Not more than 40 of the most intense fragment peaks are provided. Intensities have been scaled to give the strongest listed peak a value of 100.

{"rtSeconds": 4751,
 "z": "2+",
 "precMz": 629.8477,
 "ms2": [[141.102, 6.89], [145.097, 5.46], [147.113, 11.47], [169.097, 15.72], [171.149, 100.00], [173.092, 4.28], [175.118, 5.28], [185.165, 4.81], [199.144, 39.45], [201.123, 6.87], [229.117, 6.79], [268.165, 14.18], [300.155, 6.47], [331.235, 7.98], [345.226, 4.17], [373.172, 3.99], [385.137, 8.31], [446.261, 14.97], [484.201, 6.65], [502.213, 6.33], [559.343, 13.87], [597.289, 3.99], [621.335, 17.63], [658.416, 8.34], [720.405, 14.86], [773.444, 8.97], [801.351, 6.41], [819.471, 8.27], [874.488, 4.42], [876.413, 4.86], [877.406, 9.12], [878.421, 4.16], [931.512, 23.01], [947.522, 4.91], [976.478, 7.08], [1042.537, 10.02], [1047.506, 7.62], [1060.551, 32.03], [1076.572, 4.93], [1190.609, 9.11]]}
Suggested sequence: VVEGTDVIDAIK
Conf.: secure
Alternatives: none
Modifications: none | Elemental formula: C55H95N13O20 | Precursor mass error: -0.6 ppm | Share of listed intensity explained: 65% | Observed mass: 1257.681 Da | Order not fixed by the main ion series: A10-I11
Identified fragments: 171.149 (a(2)+); 199.144 (b(2)+); 1060.551 (y(10)+); 931.512 (y(9)+); 621.335 (parent-NH3++); 446.261 (y(4)+); 559.343 (y(5)+); 147.113 (y(1)+); 1042.537 (y(10)-H2O+); 773.444 (y(7)+); 658.416 (y(6)+); 331.235 (y(3)+); 201.123 (internal-VE-CO); 229.117 (internal-VE); 300.155 (internal-IDA); 874.488 (y(8)+); 373.172 (internal-GTDV)
Likely co-fragmented peptide: ATLVADKNEQVVFEVAR, charge 3, m/z 630.34; its peaks: 173.092 (b(2)+); 175.118 (y(1)+); 345.226 (y(3)+); 720.405 (y(6)+); 819.471 (y(7)+); 1076.572 (y(9)+); 1190.609 (y(10)+)

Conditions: Source organism: Cupriavidus metallidurans CH34. Ultrasonication, ultracentrifugation into soluble and membrane fractions, SP3 digestion with trypsin/Lys-C, C18 cleanup; 180 min nanoLC gradient, Orbitrap Exploris 480 with FAIMS, label-free. Sample conditions: medium: Tris-buffered mineral salt medium with sodium gluconate. Proteins were proteolysed with trypsin. MS2 spectra: HCD, acquired on Orbitrap Exploris 480.